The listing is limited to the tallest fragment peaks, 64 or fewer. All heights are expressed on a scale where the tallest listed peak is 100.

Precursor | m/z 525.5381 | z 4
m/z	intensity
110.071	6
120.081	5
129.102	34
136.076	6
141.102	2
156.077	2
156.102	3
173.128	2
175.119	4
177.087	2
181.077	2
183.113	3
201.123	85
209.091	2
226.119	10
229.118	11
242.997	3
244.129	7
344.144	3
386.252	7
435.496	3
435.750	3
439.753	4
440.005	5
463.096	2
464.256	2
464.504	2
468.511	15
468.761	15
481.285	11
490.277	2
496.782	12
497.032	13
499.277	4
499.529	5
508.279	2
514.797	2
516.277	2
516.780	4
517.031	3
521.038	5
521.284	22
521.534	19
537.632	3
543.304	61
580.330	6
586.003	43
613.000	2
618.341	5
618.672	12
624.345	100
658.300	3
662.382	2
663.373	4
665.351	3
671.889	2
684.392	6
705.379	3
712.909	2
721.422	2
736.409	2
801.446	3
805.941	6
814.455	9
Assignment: DIDKGEVSARQELKQRAR
P(correct): 0.99
Modifications: none
Formula: C86H151N31O30
Calculated monoisotopic mass: 2098.1243 Da
Precursor error: -0.5 ppm
Intensity explained: 76%
Precursor neutral mass: 2098.123 Da
Fragment annotation:
110.071	6	?
120.081	5	?
129.102	34	?
136.076	6	?
141.102	2	?
156.077	2	?
156.102	3	?
173.128	2	?
175.119	4	y1
177.087	2	?
181.077	2	?
183.113	3	?
201.123	85	a2
209.091	2	?
226.119	10	?
229.118	11	b2
242.997	3	?
244.129	7	internal-DK
344.144	3	b3
386.252	7	y6++
435.496	3	?
435.750	3	?
439.753	4	y15++++
440.005	5	y15++++ isotope
463.096	2	?
464.256	2	?
464.504	2	?
468.511	15	y16++++
468.761	15	y16++++ isotope
481.285	11	y12+++
490.277	2	?
496.782	12	y17++++
497.032	13	y17++++ isotope
499.277	4	?
499.529	5	?
508.279	2	?
514.797	2	y8++
516.277	2	?
516.780	4	?
517.031	3	?
521.038	5	precursor-H2O++++
521.284	22	precursor-NH3++++
521.534	19	precursor-NH3++++ isotope
537.632	3	?
543.304	61	y14+++
580.330	6	?
586.003	43	y15+++
613.000	2	?
618.341	5	?
618.672	12	b16+++
624.345	100	y16+++
658.300	3	b6
662.382	2	?
663.373	4	y11-NH3++
665.351	3	?
671.889	2	y11++
684.392	6	?
705.379	3	?
712.909	2	y12-NH3++
721.422	2	y12++
736.409	2	?
801.446	3	?
805.941	6	y14-NH3++
814.455	9	y14++

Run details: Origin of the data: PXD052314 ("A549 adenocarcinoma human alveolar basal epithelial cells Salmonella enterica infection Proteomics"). Organisms in this study: Escherichia coli and Homo sapiens. Sample conditions: strain: A549; material: cells. Undigested sample; no protease applied. The fragmentation method was HCD, and the measurements were made on Orbitrap Exploris 480.